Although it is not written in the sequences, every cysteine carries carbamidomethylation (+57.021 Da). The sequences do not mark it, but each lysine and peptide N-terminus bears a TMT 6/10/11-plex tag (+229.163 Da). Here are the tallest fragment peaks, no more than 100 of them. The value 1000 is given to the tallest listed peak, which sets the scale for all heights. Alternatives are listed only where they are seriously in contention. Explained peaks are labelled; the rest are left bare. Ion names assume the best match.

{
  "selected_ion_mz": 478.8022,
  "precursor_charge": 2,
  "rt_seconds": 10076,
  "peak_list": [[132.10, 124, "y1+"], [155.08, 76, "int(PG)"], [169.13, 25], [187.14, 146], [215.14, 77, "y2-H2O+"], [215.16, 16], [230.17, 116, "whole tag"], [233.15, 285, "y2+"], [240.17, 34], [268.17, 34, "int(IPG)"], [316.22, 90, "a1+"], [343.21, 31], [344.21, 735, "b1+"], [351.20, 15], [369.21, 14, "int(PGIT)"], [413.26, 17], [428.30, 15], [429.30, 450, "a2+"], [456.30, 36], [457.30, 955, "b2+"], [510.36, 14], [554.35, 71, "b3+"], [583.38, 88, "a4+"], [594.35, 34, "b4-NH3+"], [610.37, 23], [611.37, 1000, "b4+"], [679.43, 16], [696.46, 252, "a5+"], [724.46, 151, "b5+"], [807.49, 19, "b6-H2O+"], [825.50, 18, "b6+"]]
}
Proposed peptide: NIPGITL
Confidence: confident, 99%
Runners-up: none
PTMs: only the fixed ones
Calculated mass: 955.5905 Da
Precursor mass error: -0.7 ppm
Matched intensity: 92%
Protein match: Large ribosomal subunit protein uL4 (RPL4, P36578)
Protein's organism: Homo sapiens
Neutral mass: 955.590 Da
Specificity: one end was not made by the enzyme
Order not fixed by the main ion series: none

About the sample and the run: This sample is of Homo sapiens origin. Conditions of this sample: material: lung tissue; clinical group: never-smoker lung adenocarcinoma without EGFR or ALK alteration; extract: tryptic peptides, high-pH reversed-phase fraction, global proteome; fraction: 11. Proteolytic enzyme: trypsin. Fragmentation by HCD; spectra measured on Q Exactive.